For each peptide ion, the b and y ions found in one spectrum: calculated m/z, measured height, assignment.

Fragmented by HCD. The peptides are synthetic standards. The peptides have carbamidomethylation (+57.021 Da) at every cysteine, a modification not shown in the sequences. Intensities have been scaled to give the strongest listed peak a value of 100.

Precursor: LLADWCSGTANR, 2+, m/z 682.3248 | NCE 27
175.1190|4 y1
227.1754|68 b2
289.1619|5 y2
298.2125|14 b3
360.1990|7 y3
413.2395|15 b4
461.2467|5 y4
476.2087|12 y8(2+)
518.2681|19 y5
533.7222|3 y9(2+)
569.2407|14 y10(2+)
599.3188|9 b5
605.3002|47 y6
625.7828|13 y11(2+)
759.3494|4 b6
765.3308|70 y7
951.4101|48 y8
1066.4370|51 y9
1137.4742|100 y10
1250.5582|6 y11

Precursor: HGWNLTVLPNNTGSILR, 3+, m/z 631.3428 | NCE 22
175.1190|1 y1
355.1745|5 b6(2+)
404.7086|9 b7(2+)
461.2507|9 b8(2+)
486.2671|100 y9(2+)
495.2099|2 b4
542.8091|19 y10(2+)
545.3406|10 y5
608.2939|4 b5
623.8200|1 b11(2+)
646.3882|6 y6
674.3439|5 b12(2+)
709.3416|8 b6
760.4312|5 y7
808.4100|47 b7
874.4741|5 y8
921.4941|41 b8
971.5269|66 y9
1084.6110|5 y10
1183.6793|1 y11

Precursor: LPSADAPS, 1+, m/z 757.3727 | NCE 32
203.1026|73 y2
211.1441|27 b2
274.1397|19 y3
298.1761|28 b3
369.2133|14 b4
484.2402|82 b5
555.2773|100 b6
644.2886|20 y7

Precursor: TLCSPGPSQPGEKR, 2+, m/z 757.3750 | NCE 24
175.1190|6 y1
215.1390|10 b2
303.2139|14 y2
375.1697|14 b3
462.2017|12 b4
526.7778|56 y10(2+)
570.2938|28 y11(2+)
586.3307|28 y5
616.2759|4 b6
650.3091|72 y12(2+)
706.8512|5 y13(2+)
898.4741|12 y8
928.4193|5 b9
955.4955|14 y9
1052.5483|100 y10
1139.5803|27 y11
1211.5361|5 b12
1299.6110|6 y12

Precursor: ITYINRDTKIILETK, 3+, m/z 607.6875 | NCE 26
147.1128|11 y1
215.1390|32 b2
248.1605|45 y2
377.2031|3 y3
378.2024|3 b3
422.7787|5 y7(2+)
473.3026|58 y8(2+)
490.2871|8 y4
491.2864|3 b4
553.3036|8 b9(2+)
603.3712|16 y5
609.8457|13 b10(2+)
665.8881|15 y11(2+)
666.3877|13 b11(2+)
716.4553|23 y6
722.4301|21 y12(2+)
722.9297|15 b12(2+)
787.4510|26 b13(2+)
803.9618|100 y13(2+)
837.9749|3 b14(2+)
844.5502|2 y7
854.4856|73 y14(2+)
876.4574|34 b7
977.5051|3 b8
1105.6000|2 b9

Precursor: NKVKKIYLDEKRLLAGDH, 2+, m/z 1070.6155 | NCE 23
156.0768|3 y1
243.1452|2 b2
328.1252|3 y3
342.2136|6 b3
399.1623|8 y4
470.3085|5 b4
598.4035|3 b5
625.3304|2 y6
711.4875|8 b6
781.4315|5 y7
900.0123|6 y15(2+)
907.0565|3 b15(2+)
909.5265|7 y8
935.5673|4 b16(2+)
949.5466|3 y16(2+)
987.6349|6 b8
993.0807|100 b17(2+)
1038.5691|12 y9
1102.6619|10 b9
1153.5961|3 y10
1266.6801|2 y11
1429.7434|5 y12
1542.8275|4 y13

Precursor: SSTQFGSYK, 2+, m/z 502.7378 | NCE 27
147.1128|10 y1
175.0713|35 b2
310.1761|8 y2
365.1819|10 y6(2+)
397.2082|8 y3
404.1776|3 b4
415.7058|27 y7(2+)
454.2296|37 y4
459.2218|4 y8(2+)
551.2460|1 b5
601.2980|100 y5
729.3566|55 y6
830.4043|77 y7
917.4363|10 y8

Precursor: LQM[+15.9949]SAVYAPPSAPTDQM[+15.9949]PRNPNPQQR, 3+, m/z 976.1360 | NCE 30
175.1190|3 y1
242.1499|12 b2
389.1853|7 b3
476.2173|2 b4
528.2889|2 y4
547.2545|8 b5
646.3229|8 b6
691.3413|15 y11(2+)
739.3846|2 y6
809.3862|3 b7
847.9050|4 y14(2+)
853.4275|2 y7
880.4233|8 b8
883.4236|1 y15(2+)
926.9396|3 y16(2+)
975.4659|7 y17(2+)
1023.9923|100 y18(2+)
1059.5109|26 y19(2+)
1106.5814|1 y9
1141.0426|32 y20(2+)
1190.5768|13 y21(2+)
1226.0953|4 y22(2+)
1269.6113|3 y23(2+)
1343.1290|2 y24(2+)
1381.6753|2 y11

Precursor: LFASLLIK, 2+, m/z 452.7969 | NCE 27
147.1128|3 y1
260.1969|6 y2
261.1598|20 b2
332.1969|2 b3
373.2809|4 y3
396.2549|3 y7(2+)
419.2289|1 b4
486.3650|3 y4
532.3130|4 b5
573.3970|13 y5
644.4341|100 y6
791.5026|41 y7

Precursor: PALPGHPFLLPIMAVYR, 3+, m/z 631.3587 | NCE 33
169.0972|46 b2
175.1190|12 y1
282.1812|16 b3
287.1608|7 b6(2+)
335.6872|4 b7(2+)
338.1823|1 y2
409.2214|25 b8(2+)
425.2362|15 y7(2+)
436.2554|1 b5
437.2507|5 y3
465.7634|20 b9(2+)
508.2878|17 y4
522.3055|3 b10(2+)
570.8318|3 b11(2+)
573.3143|19 b6
639.3283|36 y5
660.3809|2 y11(2+)
752.4124|15 y6
805.9474|11 y14(2+)
817.4355|15 b8
849.4651|100 y7
862.4894|6 y15(2+)
930.5196|12 b9
962.5492|19 y8
1043.6036|10 b10
1075.6333|12 y9
1222.7017|5 y10
1319.7544|29 y11

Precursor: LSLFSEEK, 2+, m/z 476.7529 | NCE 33
147.1128|19 y1
201.1234|44 b2
276.1554|25 y2
314.2074|1 b3
376.6949|2 y6(2+)
405.1980|9 y3
420.2109|88 y7(2+)
492.2300|49 y4
639.2985|69 y5
752.3825|62 y6
839.4146|100 y7